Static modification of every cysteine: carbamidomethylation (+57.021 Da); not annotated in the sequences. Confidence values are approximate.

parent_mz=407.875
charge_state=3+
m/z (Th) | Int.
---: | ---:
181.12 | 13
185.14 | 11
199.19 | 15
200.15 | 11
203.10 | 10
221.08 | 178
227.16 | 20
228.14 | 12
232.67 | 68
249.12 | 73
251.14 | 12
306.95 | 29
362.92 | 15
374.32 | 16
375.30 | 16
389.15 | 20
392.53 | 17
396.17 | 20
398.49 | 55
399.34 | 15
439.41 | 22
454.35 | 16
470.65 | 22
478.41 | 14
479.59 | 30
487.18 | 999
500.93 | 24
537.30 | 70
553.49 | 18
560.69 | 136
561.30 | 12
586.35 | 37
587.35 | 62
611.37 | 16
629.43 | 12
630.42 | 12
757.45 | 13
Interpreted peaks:
mz,ion
221.08,a2
249.12,b2
487.18,y7++
560.69,y8++
Peptide: TFYEQFK(+8.01)DK(+8.01)
Posterior probability: 0.40
Could also be: another sequence or form [0.60]
Precursor neutral mass: 1220.603 Da

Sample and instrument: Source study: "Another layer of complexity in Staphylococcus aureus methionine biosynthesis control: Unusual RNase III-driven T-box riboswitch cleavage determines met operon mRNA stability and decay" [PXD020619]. The analysed material came from Staphylococcus aureus subsp. aureus str. Newman. Sample details: strain: Newman; material: cells; medium: chemically defined medium without methionine; treatment: methionine addition after methionine deprivation; dose: 10 mM methionine. Proteolysis: trypsin. Fragment tolerance: 0.5 m/z.